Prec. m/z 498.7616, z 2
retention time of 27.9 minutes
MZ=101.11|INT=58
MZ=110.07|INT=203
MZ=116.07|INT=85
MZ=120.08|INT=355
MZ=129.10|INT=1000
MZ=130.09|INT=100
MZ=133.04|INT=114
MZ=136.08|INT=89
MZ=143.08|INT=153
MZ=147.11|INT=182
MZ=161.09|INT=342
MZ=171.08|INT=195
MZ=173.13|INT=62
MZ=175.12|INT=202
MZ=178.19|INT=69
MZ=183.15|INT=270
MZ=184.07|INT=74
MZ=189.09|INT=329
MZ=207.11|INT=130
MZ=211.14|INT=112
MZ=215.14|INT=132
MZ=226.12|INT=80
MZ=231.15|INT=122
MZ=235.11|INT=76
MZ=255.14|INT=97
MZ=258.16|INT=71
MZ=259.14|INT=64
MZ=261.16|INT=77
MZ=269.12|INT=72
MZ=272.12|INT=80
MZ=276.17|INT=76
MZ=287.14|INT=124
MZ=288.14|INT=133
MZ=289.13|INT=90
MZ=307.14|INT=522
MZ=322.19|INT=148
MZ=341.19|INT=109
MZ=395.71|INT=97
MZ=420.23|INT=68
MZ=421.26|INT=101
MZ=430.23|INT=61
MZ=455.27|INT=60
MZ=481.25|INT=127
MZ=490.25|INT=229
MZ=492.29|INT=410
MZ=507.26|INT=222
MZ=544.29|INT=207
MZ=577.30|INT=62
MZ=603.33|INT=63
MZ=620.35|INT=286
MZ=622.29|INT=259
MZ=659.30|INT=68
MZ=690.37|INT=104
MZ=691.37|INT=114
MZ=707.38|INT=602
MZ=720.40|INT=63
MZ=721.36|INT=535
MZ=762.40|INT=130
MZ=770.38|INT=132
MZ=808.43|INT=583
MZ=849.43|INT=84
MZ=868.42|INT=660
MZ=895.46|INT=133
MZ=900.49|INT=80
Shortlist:
#1 KFVDSIC(cam)K 0.99
Cleavages seen: 7 of 7
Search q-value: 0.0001
Protein: Transmembrane protein 135 (TMEM135, Q86UB9)
Protein's organism: Homo sapiens
Precursor neutral mass: 995.509 Da
Residues the ladder does not order: none
Matched peaks:
MZ=101.11|INT=58 "a1"
MZ=110.07|INT=203 "?"
MZ=116.07|INT=85 "?"
MZ=120.08|INT=355 "imm. F"
MZ=129.10|INT=1000 "y1-H2O"
MZ=130.09|INT=100 "y1-NH3"
MZ=133.04|INT=114 "imm. C(cam)"
MZ=136.08|INT=89 "?"
MZ=143.08|INT=153 "?"
MZ=147.11|INT=182 "y1"
MZ=161.09|INT=342 "?"
MZ=171.08|INT=195 "?"
MZ=173.13|INT=62 "?"
MZ=175.12|INT=202 "?"
MZ=178.19|INT=69 "?"
MZ=183.15|INT=270 "?"
MZ=184.07|INT=74 "?"
MZ=189.09|INT=329 "?"
MZ=207.11|INT=130 "?"
MZ=211.14|INT=112 "?"
MZ=215.14|INT=132 "?"
MZ=226.12|INT=80 "?"
MZ=231.15|INT=122 "?"
MZ=235.11|INT=76 "?"
MZ=255.14|INT=97 "?"
MZ=258.16|INT=71 "b2-H2O"
MZ=259.14|INT=64 "b2-NH3"
MZ=261.16|INT=77 "?"
MZ=269.12|INT=72 "?"
MZ=272.12|INT=80 "?"
MZ=276.17|INT=76 "b2"
MZ=287.14|INT=124 "?"
MZ=288.14|INT=133 "?"
MZ=289.13|INT=90 "y2-H2O"
MZ=307.14|INT=522 "y2"
MZ=322.19|INT=148 "?"
MZ=341.19|INT=109 "?"
MZ=395.71|INT=97 "?"
MZ=420.23|INT=68 "y3"
MZ=421.26|INT=101 "?"
MZ=430.23|INT=61 "?"
MZ=455.27|INT=60 "?"
MZ=481.25|INT=127 "?"
MZ=490.25|INT=229 "prec-NH3^2"
MZ=492.29|INT=410 "?"
MZ=507.26|INT=222 "y4"
MZ=544.29|INT=207 "?"
MZ=577.30|INT=62 "b5"
MZ=603.33|INT=63 "?"
MZ=620.35|INT=286 "?"
MZ=622.29|INT=259 "y5"
MZ=659.30|INT=68 "?"
MZ=690.37|INT=104 "b6"
MZ=691.37|INT=114 "?"
MZ=707.38|INT=602 "?"
MZ=720.40|INT=63 "?"
MZ=721.36|INT=535 "y6"
MZ=762.40|INT=130 "?"
MZ=770.38|INT=132 "?"
MZ=808.43|INT=583 "?"
MZ=849.43|INT=84 "?"
MZ=868.42|INT=660 "y7"
MZ=895.46|INT=133 "?"
MZ=900.49|INT=80 "?"

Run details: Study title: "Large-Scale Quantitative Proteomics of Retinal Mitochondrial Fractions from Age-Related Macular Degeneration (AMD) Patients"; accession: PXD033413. The sample was prepared from Homo sapiens. The protease used was trypsin. Acquisition instrument: Orbitrap Fusion Lumos.